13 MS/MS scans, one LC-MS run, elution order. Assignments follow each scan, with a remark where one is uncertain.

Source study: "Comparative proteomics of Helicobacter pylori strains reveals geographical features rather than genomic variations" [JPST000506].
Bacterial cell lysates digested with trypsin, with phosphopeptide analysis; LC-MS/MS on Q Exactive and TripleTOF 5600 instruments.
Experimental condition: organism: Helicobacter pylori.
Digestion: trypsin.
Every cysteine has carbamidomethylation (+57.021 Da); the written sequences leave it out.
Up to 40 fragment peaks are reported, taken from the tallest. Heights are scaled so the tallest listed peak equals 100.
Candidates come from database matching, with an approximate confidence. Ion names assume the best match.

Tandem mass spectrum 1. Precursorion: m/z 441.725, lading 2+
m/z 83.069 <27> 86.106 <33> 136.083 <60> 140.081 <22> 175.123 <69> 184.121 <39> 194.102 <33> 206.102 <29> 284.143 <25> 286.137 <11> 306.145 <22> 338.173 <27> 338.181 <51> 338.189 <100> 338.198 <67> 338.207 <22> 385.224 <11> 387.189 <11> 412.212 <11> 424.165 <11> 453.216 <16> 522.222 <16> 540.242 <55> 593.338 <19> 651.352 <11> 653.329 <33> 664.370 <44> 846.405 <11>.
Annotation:
338.181	y2+ +YR
453.216	y3+ +D
540.242	y4+ +S
653.329	y5+ +L
522.222	y4-H2O+
412.212	b4-H2O+
Top hit: QTLSDYR, almost certain, 98%

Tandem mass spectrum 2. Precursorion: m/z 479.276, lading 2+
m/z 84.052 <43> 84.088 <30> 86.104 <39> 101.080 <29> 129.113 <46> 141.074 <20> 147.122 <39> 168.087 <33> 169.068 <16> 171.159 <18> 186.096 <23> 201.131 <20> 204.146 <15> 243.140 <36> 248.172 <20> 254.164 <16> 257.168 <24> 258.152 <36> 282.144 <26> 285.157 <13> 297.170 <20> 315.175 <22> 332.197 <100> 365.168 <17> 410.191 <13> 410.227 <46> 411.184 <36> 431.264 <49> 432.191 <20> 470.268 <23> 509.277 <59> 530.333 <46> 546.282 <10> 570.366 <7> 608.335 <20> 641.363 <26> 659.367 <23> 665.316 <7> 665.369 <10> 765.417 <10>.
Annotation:
332.197	y3+ +GQK
431.264	y4+ +V
530.333	y5+ +V
659.367	y6+ +E
641.363	y6-H2O+
282.144	b3-NH3+
411.184	b4-NH3+
509.277	b5-H2O+
608.335	b6-H2O+
665.369	b7-H2O+
470.268	p-H2O++
285.157	internal VGQ
Top hit: QGLEVVGQK, almost certain, 98%

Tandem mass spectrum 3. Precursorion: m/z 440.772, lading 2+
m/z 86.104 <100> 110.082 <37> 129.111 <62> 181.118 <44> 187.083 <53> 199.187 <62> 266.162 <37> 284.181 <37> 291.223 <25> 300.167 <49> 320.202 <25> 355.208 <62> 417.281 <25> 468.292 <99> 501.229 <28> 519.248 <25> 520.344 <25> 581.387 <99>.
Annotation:
355.208	y3+ +AHK
468.292	y4+ +I
581.387	y5+ +L
266.162	y2-H2O+
Top hit: DALLIAHK, highly likely, 90%

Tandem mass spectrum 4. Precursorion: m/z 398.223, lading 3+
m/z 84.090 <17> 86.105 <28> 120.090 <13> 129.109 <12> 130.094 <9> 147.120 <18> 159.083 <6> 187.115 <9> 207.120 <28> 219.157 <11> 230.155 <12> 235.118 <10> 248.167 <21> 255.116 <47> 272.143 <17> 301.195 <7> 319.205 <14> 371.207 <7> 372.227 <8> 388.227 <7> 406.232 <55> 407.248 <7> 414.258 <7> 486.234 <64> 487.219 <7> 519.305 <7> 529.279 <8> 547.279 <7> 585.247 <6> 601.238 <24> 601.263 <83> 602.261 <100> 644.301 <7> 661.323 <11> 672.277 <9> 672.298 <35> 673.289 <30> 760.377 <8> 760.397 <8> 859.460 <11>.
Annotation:
547.279	y4+
661.323	y5+ +N
760.397	y6+ +V
859.460	y7+ +V
529.279	y4-H2O+
644.301	y5-NH3+
Top hit: VSFVVNDREK, highly likely, 90%

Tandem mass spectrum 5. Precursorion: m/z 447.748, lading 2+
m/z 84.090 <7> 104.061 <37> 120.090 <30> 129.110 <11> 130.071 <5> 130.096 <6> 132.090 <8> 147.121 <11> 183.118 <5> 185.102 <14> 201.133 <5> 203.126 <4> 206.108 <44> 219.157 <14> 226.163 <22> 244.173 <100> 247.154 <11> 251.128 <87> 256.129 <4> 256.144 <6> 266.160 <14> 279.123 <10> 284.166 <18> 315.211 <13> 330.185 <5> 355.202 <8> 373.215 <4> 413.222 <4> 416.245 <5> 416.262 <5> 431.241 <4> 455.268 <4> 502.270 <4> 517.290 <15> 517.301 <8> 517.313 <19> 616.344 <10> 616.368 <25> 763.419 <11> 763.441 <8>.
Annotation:
416.245	y4+
517.301	y5+ +T
616.368	y6+ +V
763.441	y7+ +F
373.215	y7-H2O++
Top hit: MFVTTAPK, highly likely, 90%

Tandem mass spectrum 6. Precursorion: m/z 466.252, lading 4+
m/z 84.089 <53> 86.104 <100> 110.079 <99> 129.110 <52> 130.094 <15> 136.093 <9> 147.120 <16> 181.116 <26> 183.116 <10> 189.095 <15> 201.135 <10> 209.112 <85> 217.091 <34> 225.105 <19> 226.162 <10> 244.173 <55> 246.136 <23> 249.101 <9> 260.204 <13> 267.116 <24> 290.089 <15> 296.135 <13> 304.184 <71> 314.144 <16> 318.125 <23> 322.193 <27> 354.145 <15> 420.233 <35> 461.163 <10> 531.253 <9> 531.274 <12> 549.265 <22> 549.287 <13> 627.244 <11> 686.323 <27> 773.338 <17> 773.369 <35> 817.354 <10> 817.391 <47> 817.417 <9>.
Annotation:
420.233	y3+ +CLK
549.265	y4+ +E
686.323	y5+ +H
773.369	y6+ +S
322.193	b3+ +HAL
183.116	b5+++ +KP
531.253	y4-H2O+
Top hit: HALKPSEVNISHECLK, highly likely, 90%

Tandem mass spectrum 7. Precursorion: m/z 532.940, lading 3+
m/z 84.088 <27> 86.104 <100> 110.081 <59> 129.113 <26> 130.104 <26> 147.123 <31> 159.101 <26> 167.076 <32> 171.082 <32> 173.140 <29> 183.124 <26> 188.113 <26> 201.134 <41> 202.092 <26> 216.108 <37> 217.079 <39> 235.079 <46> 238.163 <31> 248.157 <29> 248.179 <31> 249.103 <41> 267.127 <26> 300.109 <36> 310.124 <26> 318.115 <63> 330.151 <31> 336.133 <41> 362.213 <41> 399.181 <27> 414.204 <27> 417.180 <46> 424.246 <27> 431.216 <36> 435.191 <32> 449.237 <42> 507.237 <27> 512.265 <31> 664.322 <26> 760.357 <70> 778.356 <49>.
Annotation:
248.157	y2+ +TK
449.237	y4+ +SN
664.322	y6+ +TN
778.356	y7+ +N
435.191	b4+
431.216	y4-H2O+
760.357	y7-H2O+
330.151	b3-H2O+
417.180	b4-H2O+
Top hit: VTM[Oxidation]SLASINTNSNTK, highly likely, 90%

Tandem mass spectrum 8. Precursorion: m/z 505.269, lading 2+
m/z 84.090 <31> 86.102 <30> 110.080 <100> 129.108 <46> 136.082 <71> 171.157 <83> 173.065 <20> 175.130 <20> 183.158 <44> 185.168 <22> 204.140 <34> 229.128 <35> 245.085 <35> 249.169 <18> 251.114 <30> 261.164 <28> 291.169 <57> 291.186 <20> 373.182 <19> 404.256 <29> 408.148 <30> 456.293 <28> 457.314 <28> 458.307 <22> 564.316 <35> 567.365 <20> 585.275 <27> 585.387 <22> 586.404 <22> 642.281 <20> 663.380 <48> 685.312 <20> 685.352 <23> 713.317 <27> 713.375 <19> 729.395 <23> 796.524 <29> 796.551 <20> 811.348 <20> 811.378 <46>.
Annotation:
291.169	y3+ +SGK
404.256	y4+ +L
811.378	y7+ +EDY
Top hit: VVEDYLSGK, highly likely, 90%

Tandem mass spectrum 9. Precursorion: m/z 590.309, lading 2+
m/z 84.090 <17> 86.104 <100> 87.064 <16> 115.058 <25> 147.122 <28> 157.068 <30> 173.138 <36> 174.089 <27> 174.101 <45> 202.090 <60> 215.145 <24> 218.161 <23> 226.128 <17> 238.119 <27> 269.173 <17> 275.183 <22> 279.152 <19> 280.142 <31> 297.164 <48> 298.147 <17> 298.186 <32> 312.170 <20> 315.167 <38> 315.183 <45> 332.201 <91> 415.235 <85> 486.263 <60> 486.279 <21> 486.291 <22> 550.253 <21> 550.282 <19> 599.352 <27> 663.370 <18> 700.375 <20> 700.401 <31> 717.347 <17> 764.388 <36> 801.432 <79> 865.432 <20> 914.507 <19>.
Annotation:
764.388	y8+
865.432	y9+ +T
315.167	b3+ +NSL
599.352	y7-CH4SO+
700.401	y8-CH4SO+
174.089	a2+
Top hit: NSLTTLAM[Oxidation]GGAK, about even, 60%

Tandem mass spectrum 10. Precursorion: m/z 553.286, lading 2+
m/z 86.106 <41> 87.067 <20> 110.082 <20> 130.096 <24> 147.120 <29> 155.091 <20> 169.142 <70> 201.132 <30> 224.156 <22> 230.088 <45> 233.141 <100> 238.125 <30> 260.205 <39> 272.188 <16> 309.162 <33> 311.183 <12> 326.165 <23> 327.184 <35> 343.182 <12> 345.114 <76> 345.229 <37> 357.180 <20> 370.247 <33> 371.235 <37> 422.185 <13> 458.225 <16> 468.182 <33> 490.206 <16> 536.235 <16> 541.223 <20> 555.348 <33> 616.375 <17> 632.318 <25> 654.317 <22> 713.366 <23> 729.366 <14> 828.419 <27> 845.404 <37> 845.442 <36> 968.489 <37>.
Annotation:
616.375	y5+
845.442	y7+ +ND
490.206	b4+
370.247	y3-H2O+
371.235	y3-NH3+
828.419	y7-NH3+
541.223	b5-CH4SO+
Top hit: M[Oxidation]INDDIQLK, highly likely, 90%

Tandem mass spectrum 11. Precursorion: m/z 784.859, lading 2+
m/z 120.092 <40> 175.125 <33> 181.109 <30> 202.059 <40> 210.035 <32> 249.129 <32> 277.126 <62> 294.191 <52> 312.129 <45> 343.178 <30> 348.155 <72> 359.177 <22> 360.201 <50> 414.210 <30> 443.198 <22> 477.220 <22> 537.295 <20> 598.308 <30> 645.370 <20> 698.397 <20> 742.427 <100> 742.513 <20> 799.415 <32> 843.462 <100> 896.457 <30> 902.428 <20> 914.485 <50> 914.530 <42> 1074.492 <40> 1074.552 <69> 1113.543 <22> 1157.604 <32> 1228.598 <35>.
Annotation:
360.201	y3+ +NAR
645.370	y6+ +TLA
742.427	y7+ +P
843.462	y8+ +T
1074.552	y10+ +CA
348.155	b3+ +FEA
343.178	y3-NH3+
414.210	y4-NH3+
1074.492	b10-CH4SO+
Top hit: FEAM[Oxidation]CATPTLANAR, highly likely, 90%

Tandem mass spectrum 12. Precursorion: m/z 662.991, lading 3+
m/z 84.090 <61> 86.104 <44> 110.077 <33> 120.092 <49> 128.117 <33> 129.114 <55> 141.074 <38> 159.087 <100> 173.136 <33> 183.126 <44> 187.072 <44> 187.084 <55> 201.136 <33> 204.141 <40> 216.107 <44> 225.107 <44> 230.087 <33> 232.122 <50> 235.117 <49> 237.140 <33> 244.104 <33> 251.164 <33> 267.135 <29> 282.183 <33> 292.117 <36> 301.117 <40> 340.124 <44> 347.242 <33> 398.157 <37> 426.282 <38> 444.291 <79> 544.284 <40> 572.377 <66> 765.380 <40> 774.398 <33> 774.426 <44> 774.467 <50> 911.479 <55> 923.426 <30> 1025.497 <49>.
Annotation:
572.377	y5+
774.426	y7+ +SD
911.479	y8+ +H
187.072	b2+ +DA
301.117	b3+ +N
Top hit: DANDFSQNALHSDKPSLK, highly likely, 90%

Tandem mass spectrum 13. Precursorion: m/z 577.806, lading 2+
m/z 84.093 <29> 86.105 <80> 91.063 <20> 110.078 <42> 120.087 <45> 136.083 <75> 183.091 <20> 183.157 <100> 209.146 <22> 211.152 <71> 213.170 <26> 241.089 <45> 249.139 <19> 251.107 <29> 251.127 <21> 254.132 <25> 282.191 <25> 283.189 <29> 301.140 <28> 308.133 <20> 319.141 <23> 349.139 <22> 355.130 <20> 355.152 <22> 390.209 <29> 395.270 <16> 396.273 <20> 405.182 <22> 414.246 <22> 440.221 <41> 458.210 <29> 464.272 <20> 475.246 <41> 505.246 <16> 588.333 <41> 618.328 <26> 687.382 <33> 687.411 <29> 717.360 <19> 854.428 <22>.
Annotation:
475.246	y3+ +YHR
588.333	y4+ +I
687.382	y5+ +V
355.130	b3+ +[Gln->pyro-Glu]-QEN
458.210	y3-NH3+
Top hit: [Gln->pyro-Glu]-QENIVIYHR, highly likely, 90%